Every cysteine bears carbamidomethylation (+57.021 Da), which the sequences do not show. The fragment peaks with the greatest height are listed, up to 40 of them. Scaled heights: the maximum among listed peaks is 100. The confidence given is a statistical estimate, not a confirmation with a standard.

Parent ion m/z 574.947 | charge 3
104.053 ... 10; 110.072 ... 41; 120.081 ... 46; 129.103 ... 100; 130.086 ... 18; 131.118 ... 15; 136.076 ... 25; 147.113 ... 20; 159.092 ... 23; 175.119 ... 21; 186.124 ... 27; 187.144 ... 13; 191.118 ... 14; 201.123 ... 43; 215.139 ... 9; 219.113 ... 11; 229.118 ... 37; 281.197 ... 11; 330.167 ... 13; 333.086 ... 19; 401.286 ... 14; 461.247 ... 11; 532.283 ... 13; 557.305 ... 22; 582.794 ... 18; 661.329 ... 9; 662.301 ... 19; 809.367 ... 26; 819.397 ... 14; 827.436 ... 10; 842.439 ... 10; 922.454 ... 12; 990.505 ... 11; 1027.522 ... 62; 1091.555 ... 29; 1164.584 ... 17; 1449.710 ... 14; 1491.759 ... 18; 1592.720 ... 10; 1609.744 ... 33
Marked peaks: y1 175.119 | y3 401.286 | y6 842.439 | y8 1027.522 | y9 1164.584 | y9²⁺ 582.794 | y12 1449.710 | y13 1609.744 | y13-NH3 1592.720 | internal CGD 333.086 | imm(H) 110.072 | imm(Y) 136.076
ID: ICGDIHGQYYDLIR
Reliability: 50%
Competing matches: ICGDIHGQYYDLLR (50%)

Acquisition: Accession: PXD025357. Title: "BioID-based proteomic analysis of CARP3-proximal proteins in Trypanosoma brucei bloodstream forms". Organism of origin: Trypanosoma brucei. Digestion protease: trypsin. The measurements were made on Q Exactive. Multiply charged fragments may be listed at their singly charged m/z, since the data were charge-deconvoluted.